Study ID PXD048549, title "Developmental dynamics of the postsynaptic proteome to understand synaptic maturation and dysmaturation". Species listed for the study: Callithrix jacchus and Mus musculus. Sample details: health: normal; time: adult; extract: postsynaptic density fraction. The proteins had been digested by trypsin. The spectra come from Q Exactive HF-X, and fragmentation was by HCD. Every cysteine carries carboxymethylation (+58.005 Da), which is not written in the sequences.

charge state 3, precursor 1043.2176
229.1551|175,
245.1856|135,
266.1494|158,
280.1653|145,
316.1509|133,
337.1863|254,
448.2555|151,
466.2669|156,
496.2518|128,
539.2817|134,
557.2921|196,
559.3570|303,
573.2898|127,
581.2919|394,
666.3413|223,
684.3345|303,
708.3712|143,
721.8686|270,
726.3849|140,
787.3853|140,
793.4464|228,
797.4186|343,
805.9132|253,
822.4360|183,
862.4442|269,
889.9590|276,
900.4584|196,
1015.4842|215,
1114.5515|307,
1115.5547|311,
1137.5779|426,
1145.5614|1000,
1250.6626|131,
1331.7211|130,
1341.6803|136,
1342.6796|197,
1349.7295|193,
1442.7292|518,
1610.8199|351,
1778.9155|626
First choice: TPLSSAPPASLDLVPAPAPSLPADMGDGTLLR
Match confidence: 0.90
PTMs: none | Mass error: +1.2 ppm | Matched intensity: 64% | Protein match: Microtubule associated protein 1A (MAP1A, F7HYN0) | Taxon: Callithrix jacchus | Order taken from the database: T1-A6, P7-A9, S10-D12, P15-A16, P17-A18, P19-L21, P22-D24, M25-D27, G28-R32
What each peak is:
229.1551|175 = ?,
245.1856|135 = ?,
266.1494|158 = internal-APP,
280.1653|145 = ?,
316.1509|133 = internal-SLD,
337.1863|254 = internal-APPA,
448.2555|151 = ?,
466.2669|156 = internal-PPASL,
496.2518|128 = ?,
539.2817|134 = b6-H2O,
557.2921|196 = b6,
559.3570|303 = y5,
573.2898|127 = y11^2,
581.2919|394 = internal-PPASLD,
666.3413|223 = ?,
684.3345|303 = ?,
708.3712|143 = ?,
721.8686|270 = y14^2,
726.3849|140 = ?,
787.3853|140 = ?,
793.4464|228 = ?,
797.4186|343 = ?,
805.9132|253 = y16^2,
822.4360|183 = b9,
862.4442|269 = y8,
889.9590|276 = y18^2,
900.4584|196 = ?,
1015.4842|215 = ?,
1114.5515|307 = ?,
1115.5547|311 = ?,
1137.5779|426 = b12,
1145.5614|1000 = y11,
1250.6626|131 = b13,
1331.7211|130 = b14-H2O,
1341.6803|136 = ?,
1342.6796|197 = ?,
1349.7295|193 = b14,
1442.7292|518 = y14,
1610.8199|351 = y16,
1778.9155|626 = y18
Apparently also in the isolation window: FTYGFQNIVDAYGIGTYR, charge 2, m/z 1043.01; its peaks: 496.25: y4; 900.46: y8; 1015.48: y9; 1114.55: y10; 1341.68: y12